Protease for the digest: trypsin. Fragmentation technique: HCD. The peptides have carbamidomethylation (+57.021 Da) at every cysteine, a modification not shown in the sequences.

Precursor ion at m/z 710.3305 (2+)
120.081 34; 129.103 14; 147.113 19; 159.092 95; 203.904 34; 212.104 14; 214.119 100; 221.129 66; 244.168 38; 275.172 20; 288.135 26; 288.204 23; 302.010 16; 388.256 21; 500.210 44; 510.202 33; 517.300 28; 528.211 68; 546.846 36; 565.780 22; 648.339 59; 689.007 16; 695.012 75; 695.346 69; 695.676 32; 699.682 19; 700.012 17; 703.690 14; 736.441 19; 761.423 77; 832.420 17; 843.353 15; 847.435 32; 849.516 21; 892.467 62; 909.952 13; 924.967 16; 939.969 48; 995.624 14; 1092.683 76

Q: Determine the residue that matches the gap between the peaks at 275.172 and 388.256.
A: gap=113.084; residue=leucine or isoleucine (L/I); residue mass=113.084

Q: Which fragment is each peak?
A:
y1: 147.113
y2: 275.172
y3: 388.256
y4: 517.300
y5: 648.339
y6: 761.423
y7: 892.467
b4: 528.211
y1-H2O: 129.103
b4-H2O: 510.202
imm(W): 159.092

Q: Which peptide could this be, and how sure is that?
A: (-17.03)-QETWMLMELQK (good, 90%)

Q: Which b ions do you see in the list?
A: b4.